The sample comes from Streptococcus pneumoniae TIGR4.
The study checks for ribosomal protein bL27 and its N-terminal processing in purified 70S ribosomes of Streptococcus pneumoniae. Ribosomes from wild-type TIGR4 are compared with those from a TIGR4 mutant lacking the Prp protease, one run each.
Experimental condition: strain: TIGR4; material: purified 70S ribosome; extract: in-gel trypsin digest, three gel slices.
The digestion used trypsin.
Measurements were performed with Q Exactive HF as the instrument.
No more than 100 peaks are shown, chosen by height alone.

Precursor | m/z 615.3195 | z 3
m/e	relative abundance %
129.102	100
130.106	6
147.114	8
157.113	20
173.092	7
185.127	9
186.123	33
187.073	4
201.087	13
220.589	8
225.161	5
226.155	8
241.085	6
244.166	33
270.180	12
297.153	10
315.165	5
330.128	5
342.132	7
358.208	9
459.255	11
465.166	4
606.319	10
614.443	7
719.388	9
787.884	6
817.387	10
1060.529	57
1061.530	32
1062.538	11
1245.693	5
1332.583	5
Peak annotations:
a2+ 129.102
a2+ 13C 130.106
y1+ 147.114
internal AE-CO 173.092
internal IA 185.127
internal GK 186.123
internal AE 201.087
y2-H2O+ 226.155
y2+ 244.166
b3+ 270.180
internal EGK-H2O 297.153
internal EGK 315.165
internal AEE 330.128
y3+ 358.208
y4+ 459.255
y5+ 606.319
y14++ 787.884
y9+ 1060.529
y9+ 13C 1061.530
y9+ 13C2 1062.538
Proposed peptide: GVIAEEGKPEDLFTNPK
Certainty: fairly high
Modifications: none | Calculated monoisotopic mass: 1842.9363 Da | Explained intensity: 81% | Bond coverage: 7 of 16 | From protein: Amino acid ABC transporter, ATP-binding protein (SP_0452, A0A0H2UNL6) | Protein positions: 217-233 | Taxon: Streptococcus pneumoniae | Residues the ladder does not order: G1-I3, A4-K8, P9-L12